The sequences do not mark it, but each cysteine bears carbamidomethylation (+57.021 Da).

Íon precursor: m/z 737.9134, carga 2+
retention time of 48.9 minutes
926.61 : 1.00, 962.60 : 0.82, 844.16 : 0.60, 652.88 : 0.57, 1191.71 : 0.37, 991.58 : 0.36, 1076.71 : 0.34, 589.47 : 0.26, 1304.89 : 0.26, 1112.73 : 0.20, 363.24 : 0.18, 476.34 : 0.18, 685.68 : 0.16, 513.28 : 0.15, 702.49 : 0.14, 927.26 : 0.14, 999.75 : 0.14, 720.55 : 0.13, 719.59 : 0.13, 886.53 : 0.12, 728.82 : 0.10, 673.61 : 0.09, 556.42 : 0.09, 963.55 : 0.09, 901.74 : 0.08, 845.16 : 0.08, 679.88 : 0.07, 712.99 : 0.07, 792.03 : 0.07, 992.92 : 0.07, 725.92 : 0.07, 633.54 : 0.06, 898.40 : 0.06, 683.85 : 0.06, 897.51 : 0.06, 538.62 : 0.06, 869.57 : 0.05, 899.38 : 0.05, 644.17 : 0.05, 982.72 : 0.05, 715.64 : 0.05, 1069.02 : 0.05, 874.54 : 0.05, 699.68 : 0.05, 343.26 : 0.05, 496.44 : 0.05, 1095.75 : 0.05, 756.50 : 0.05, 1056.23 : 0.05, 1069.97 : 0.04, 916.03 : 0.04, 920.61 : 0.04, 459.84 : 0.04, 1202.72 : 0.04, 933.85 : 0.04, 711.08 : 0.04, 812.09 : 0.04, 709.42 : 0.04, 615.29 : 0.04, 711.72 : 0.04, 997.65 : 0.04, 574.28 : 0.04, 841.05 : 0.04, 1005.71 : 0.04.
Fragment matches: 363.24 = y3 +TDK, 476.34 = y4 +I, 589.47 = y5 +L, 702.49 = y6 +I, 962.60 = y8 +PY, 1076.71 = y9 +N, 1191.71 = y10 +D, 1304.89 = y11 +L, 652.88 = y11(2+), 513.28 = b5, 886.53 = b8 +PYI, 999.75 = b9 +L, 1112.73 = b10 +I, 496.44 = b5-NH3, 756.50 = b7-NH3, 869.57 = b8-NH3, 1095.75 = b10-NH3, 728.82 = precursor-H2O(2+), 963.55 = y8+i
Putative IDs:
1) AVLDNPYILITDK, 99%
PTMs: none
Calculated mass: 1473.8079 Da
Mass error: +2.9 ppm
Bond coverage: 8 of 12
Observed mass: 1473.812 Da
Cleavage: one end was not made by the enzyme
Order not shown by the fragments: A1-V2, P6-Y7, T11-K13

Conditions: The analysed material came from Bacillus subtilis subsp. subtilis str. 168. Sample conditions: strain: 168 trp+; material: cells (intracellular proteins); extract: Lys-C digest; method: LTQ Orbitrap Elite, CID. Fragmentation by CID. Low-resolution MS/MS; allow 0.5 m/z on fragment masses.